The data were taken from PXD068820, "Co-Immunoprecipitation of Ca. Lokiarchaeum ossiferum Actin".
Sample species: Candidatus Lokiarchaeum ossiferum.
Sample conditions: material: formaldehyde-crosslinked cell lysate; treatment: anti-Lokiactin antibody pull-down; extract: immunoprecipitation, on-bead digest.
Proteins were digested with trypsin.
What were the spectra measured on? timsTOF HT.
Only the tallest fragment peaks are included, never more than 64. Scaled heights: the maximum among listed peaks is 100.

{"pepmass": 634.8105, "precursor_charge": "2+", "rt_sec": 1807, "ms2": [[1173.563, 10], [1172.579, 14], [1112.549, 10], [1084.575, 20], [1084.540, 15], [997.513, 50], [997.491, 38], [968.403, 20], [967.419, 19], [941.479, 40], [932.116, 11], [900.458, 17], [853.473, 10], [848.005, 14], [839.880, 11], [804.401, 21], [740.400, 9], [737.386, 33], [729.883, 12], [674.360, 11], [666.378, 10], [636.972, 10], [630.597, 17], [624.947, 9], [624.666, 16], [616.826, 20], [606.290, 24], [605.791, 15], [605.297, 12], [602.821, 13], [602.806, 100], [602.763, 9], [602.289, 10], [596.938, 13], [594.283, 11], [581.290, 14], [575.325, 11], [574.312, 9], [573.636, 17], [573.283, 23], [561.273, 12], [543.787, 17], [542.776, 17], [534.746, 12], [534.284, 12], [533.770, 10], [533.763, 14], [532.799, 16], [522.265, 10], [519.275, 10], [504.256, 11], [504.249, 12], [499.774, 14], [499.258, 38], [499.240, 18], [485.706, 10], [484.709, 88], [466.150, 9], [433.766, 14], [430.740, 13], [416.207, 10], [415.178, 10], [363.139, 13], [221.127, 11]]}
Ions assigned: y6 at 737.39; y7 +Y at 900.46; y8 +P at 997.51; y8++ at 499.26; y9 +S at 1084.54; y9++ at 542.78; y9-H2O++ at 533.77
Top candidate: PSSPYYNTAIR
Posterior probability: 65%
Precursor neutral mass: 1267.606 Da